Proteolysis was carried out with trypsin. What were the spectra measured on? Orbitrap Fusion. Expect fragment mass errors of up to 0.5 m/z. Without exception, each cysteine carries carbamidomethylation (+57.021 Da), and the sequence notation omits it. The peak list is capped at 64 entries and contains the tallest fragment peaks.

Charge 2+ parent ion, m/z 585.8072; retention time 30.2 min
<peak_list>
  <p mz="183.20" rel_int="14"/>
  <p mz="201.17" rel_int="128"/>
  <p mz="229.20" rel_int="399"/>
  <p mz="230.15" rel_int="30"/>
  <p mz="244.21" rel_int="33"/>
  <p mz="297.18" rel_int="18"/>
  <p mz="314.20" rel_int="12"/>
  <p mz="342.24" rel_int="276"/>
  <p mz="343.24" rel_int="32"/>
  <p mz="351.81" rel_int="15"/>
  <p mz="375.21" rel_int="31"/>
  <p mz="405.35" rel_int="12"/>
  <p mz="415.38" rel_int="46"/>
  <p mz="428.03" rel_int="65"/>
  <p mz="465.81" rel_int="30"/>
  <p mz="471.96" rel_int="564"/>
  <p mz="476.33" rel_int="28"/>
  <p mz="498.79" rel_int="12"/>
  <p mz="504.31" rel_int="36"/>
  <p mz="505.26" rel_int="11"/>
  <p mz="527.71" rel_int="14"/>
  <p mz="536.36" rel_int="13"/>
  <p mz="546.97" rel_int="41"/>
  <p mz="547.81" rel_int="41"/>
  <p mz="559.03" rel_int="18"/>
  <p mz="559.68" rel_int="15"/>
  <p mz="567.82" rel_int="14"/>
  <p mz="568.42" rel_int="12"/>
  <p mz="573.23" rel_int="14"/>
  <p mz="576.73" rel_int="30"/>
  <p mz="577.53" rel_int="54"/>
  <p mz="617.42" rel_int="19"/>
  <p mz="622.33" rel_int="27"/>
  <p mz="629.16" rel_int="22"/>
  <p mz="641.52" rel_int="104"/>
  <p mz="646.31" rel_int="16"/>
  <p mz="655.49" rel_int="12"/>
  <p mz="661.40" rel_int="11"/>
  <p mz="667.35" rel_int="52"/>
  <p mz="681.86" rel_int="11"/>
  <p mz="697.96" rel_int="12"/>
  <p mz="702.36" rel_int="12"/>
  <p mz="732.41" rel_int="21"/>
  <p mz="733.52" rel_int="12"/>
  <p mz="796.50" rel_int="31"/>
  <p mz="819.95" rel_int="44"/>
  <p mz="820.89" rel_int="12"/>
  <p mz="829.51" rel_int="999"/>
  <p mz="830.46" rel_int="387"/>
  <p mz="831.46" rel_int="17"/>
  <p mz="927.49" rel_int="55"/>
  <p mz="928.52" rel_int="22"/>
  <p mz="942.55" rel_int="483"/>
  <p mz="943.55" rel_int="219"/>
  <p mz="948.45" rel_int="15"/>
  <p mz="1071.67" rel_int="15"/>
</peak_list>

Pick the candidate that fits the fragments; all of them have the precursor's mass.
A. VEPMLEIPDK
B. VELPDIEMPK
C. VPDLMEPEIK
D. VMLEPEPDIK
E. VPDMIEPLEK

Choose B, VELPDIEMPK. Number of matched b and y ions: 5 for A, 16 for B, 2 for C, 6 for D and 2 for E.

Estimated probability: 99%
Annotated peaks: 244.21 -> y2, 375.21 -> y3, 504.31 -> y4, 732.41 -> y6, 829.51 -> y7, 415.38 -> y7^2, 942.55 -> y8, 471.96 -> y8^2, 229.20 -> b2, 342.24 -> b3, 667.35 -> b6, 796.50 -> b7, 927.49 -> b8, 201.17 -> a2, 505.26 -> y4 M+1, 733.52 -> y6 M+1, 830.46 -> y7 M+1, 928.52 -> b8 M+1, 943.55 -> y8 M+1